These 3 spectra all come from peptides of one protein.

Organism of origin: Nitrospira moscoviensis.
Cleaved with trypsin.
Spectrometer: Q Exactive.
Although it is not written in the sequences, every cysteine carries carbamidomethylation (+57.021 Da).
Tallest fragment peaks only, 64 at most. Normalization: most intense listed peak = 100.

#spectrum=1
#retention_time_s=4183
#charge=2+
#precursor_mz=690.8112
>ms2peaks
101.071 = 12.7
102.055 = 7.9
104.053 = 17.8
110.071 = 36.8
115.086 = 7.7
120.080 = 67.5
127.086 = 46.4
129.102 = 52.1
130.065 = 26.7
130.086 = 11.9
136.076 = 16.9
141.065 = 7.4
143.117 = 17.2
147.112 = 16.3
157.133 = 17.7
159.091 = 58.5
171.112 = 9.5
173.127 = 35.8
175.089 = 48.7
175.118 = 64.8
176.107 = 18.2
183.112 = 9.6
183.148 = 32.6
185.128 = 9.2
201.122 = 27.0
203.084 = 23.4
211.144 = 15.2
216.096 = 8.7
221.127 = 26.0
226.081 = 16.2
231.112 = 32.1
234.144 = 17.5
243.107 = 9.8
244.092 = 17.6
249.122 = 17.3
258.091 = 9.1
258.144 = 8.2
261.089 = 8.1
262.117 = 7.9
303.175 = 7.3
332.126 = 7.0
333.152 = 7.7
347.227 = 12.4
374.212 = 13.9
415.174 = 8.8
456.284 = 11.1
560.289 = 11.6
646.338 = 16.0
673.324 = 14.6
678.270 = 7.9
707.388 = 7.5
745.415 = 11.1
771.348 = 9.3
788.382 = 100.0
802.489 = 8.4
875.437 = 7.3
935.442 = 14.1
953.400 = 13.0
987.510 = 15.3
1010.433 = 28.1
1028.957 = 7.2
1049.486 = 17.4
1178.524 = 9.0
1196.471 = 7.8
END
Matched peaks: 175.118 [y1] | 303.175 [y3] | 374.212 [y4] | 560.289 [y5] | 788.382 [y7] | 935.442 [y8] | 1049.486 [y9] | 1178.524 [y10] | 203.084 [b2] | 332.126 [b3] | 771.348 [y7-NH3] | 175.089 [a2] | 415.174 [int PMW] | 102.055 [imm E] | 104.053 [imm M] | 120.080 [imm F] | 159.091 [imm W]
Plausible peptides:
* AMENFPMWAGAR: 0.99

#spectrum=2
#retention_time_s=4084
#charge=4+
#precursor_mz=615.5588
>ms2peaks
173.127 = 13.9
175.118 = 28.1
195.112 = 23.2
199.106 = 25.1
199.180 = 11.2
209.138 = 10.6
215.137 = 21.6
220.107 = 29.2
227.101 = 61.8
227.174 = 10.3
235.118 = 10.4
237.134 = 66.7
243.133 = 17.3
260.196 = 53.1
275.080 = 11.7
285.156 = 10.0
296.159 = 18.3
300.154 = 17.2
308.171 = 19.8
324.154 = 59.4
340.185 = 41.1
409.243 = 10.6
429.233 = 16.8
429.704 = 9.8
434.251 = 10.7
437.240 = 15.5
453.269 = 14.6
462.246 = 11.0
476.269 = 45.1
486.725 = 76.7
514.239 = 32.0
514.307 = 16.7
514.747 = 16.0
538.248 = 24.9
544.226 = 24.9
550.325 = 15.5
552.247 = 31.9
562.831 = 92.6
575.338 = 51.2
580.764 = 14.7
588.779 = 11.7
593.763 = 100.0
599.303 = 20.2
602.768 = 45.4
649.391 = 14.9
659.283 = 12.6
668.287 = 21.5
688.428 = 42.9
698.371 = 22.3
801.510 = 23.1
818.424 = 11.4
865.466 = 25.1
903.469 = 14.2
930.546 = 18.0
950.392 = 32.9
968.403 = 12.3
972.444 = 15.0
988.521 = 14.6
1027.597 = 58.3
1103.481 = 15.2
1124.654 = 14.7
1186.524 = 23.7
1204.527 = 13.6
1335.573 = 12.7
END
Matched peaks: 260.196 [y2] | 476.269 [y4] | 575.338 [y5] | 688.428 [y6] | 801.510 [y7] | 930.546 [y8] | 1027.597 [y9] | 514.307 [y9(2+)] | 1124.654 [y10] | 562.831 [y10(2+)] | 237.134 [b2] | 308.171 [b3] | 462.246 [b5] | 599.303 [b6] | 300.154 [b6(2+)] | 698.371 [b7] | 429.704 [b8(2+)] | 972.444 [b10] | 486.725 [b10(2+)] | 1103.481 [b11] | 552.247 [b11(2+)] | 1204.527 [b12] | 602.768 [b12(2+)] | 1335.573 [b13] | 668.287 [b13(2+)] | 1186.524 [b12-H2O] | 593.763 [b12-H2O(2+)] | 659.283 [b13-H2O(2+)] | 209.138 [a2] | 434.251 [a5] | 195.112 [int PP] | 199.106 [int PE-CO] | 199.180 [int II-CO] | 215.137 [int EI-CO] | 227.101 [int PE] | 227.174 [int II] | 235.118 [int PH] | 243.133 [int EI] | 275.080 [int CGG] | 324.154 [int PPE] | 340.185 [int PEI] | 429.233 [int IVSE] | 437.240 [int PPEI] | 453.269 [int PEII] | 550.325 [int PPEII] | 649.391 [int PPEIIV]
Plausible peptides:
* VHAGPHVCGGMTMPPEIIVSEIK: 0.99

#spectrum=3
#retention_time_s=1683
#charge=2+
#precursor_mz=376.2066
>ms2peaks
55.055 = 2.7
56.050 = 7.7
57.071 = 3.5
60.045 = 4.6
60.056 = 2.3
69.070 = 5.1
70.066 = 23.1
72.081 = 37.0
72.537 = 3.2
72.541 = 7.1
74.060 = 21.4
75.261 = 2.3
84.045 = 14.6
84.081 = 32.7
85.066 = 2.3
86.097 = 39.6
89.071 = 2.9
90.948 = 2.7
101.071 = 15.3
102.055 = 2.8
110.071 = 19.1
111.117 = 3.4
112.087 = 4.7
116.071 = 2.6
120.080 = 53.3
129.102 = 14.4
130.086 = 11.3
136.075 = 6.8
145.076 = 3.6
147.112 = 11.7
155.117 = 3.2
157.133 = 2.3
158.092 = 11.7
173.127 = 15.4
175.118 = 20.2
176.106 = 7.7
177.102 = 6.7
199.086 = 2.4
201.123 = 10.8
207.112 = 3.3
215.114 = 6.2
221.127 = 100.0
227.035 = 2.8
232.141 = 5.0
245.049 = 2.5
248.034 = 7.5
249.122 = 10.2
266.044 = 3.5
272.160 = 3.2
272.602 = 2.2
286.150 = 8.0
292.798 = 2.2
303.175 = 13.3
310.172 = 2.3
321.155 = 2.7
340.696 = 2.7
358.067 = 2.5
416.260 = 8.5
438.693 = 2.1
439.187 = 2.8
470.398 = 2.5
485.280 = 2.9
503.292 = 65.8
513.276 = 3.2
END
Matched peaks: 175.118 [y1] | 232.141 [y2] | 303.175 [y3] | 416.260 [y4] | 503.292 [y5] | 249.122 [b2] | 158.092 [y1-NH3] | 215.114 [y2-NH3] | 286.150 [y3-NH3] | 485.280 [y5-H2O] | 74.060 [a1] | 221.127 [a2] | 173.127 [int SL-CO] | 201.123 [int SL] | 272.160 [int SLA] | 60.045 [imm S] | 86.097 [imm L/I] | 112.087 [imm R-NH3] | 120.080 [imm F]
Plausible peptides:
* TFSLAGR: 0.99

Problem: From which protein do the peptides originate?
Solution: Pyruvate:ferredoxin oxidoreductase alpha subunit (porA, A0A0K2G8Q9).

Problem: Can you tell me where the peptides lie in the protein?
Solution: AMENFPMWAGAR (115-126), VHAGPHVCGGMTMPPEIIVSEIK (366-388), TFSLAGR (395-401).

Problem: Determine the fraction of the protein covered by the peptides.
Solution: Coverage 10% (42/403 residues).